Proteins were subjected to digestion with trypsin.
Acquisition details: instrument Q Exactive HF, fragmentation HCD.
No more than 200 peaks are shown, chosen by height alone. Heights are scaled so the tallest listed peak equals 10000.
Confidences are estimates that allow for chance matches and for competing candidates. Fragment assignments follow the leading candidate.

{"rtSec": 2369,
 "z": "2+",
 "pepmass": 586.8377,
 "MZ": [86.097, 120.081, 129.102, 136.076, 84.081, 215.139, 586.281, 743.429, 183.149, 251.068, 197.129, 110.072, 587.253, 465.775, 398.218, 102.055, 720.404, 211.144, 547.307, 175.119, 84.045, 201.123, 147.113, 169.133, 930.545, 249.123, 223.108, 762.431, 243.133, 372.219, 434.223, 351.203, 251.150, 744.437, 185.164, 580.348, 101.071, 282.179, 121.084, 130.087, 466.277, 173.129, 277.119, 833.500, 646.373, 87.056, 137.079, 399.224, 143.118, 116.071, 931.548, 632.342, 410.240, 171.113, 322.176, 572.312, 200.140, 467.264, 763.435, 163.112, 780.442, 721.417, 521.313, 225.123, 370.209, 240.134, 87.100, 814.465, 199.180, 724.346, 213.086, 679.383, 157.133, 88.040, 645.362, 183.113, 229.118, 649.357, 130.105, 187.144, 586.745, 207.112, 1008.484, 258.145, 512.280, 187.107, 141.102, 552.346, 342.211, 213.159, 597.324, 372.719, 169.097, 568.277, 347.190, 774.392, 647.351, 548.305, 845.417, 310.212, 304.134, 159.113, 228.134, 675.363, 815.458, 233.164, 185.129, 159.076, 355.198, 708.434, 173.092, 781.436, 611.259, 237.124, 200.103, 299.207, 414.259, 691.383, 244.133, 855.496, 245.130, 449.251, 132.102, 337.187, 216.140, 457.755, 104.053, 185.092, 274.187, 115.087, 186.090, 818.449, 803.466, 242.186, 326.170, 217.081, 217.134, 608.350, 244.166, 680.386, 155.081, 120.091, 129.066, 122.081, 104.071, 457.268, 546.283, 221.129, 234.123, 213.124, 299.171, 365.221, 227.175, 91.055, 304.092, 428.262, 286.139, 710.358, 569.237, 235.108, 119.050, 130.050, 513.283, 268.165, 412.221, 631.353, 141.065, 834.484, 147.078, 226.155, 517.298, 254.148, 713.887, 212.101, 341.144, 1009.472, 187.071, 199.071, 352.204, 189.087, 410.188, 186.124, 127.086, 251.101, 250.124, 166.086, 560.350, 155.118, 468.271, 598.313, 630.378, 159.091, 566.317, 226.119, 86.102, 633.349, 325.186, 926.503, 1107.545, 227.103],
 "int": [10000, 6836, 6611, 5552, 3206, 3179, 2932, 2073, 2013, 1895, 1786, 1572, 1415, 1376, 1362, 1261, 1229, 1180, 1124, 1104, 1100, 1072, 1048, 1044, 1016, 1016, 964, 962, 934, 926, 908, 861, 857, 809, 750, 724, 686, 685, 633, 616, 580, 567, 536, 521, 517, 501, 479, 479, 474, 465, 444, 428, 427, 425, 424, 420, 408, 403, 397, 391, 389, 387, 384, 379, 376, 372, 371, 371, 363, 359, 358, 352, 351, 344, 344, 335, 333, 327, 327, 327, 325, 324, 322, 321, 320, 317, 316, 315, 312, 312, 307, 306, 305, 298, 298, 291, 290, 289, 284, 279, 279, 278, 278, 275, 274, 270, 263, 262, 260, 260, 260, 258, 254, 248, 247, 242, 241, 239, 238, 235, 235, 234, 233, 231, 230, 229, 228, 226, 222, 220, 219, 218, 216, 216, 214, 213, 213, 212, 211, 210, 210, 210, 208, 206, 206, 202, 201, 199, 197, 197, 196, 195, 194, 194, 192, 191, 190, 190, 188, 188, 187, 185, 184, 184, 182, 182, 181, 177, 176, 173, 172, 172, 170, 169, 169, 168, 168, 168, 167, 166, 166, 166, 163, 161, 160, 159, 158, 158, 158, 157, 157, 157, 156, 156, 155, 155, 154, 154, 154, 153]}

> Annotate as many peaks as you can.
223.108: y2
351.203: y3
521.313: y5
649.357: y6
325.186: y6^2+
720.404: y7
833.500: y8
930.545: y9
465.775: y9^2+
243.133: b2
632.342: y6-NH3
457.268: y9-NH3^2+
225.123: b2-H2O
322.176: b3-H2O
691.383: b7-H2O
102.055: a1
215.139: a2
282.179: internal PLA
299.171: internal QGI
299.207: internal GIK
370.209: internal LAQG
410.240: internal PLAQ
467.264: internal PLAQG
580.348: internal PLAQGI
84.045: E-H2O immonium
84.081: K-NH3 immonium
86.097: L/I immonium
101.071: Q immonium
120.081: F immonium
87.100: L/I immonium isotope
121.084: F immonium isotope
216.140: a2 isotope
352.204: y3 isotope
466.277: y9^2+ isotope
468.271: internal PLAQG isotope
633.349: y6-NH3 isotope
931.548: y9 isotope

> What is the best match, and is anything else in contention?
ELPLAQGIKFG
Certainty: 0.99
Looks chimeric with: IHFPLATYAPVISAEK/3 at m/z 586.33, with y1 147.113, b2 251.150, y3 347.190, b3 398.218, y4 434.223, y5 547.307, y6 646.373, y7 743.429, b7 780.442, y8 814.465